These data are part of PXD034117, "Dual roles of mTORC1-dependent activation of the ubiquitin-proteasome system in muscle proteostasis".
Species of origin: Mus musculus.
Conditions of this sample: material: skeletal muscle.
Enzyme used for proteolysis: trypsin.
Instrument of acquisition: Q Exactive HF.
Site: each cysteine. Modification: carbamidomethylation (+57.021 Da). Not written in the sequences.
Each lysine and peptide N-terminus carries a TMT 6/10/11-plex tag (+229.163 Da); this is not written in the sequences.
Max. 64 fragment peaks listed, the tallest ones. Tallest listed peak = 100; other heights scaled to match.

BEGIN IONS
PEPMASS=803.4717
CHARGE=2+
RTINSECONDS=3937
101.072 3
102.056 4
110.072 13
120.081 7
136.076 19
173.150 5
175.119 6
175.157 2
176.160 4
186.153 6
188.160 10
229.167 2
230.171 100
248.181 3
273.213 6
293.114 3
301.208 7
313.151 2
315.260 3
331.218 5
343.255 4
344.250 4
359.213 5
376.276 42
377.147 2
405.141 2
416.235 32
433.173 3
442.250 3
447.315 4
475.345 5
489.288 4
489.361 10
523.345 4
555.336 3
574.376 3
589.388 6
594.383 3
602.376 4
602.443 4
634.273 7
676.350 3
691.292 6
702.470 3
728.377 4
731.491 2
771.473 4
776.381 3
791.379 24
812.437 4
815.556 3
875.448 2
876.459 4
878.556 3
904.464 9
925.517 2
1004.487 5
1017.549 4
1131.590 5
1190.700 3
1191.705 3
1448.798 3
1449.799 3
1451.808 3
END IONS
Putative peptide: ADPSQFELLK - 0.99
Modified residues: only the fixed ones
Calculated monoisotopic mass: 1604.9180 Da
Explained intensity: 51%
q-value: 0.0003
Order taken from the database: P3-Q5
Interpreted peaks: 101.072: immonium Q; 102.056: immonium E; 120.081: immonium F; 230.171: whole tag; 273.213: a1; 301.208: b1; 313.151: int. PSQ; 376.276: y1; 416.235: b2; 489.361: y2; 602.443: y3; 728.377: b5; 731.491: y4; 875.448: b6; 878.556: y5; 1004.487: b7; 1190.700: y8; 1191.705: y8 isotope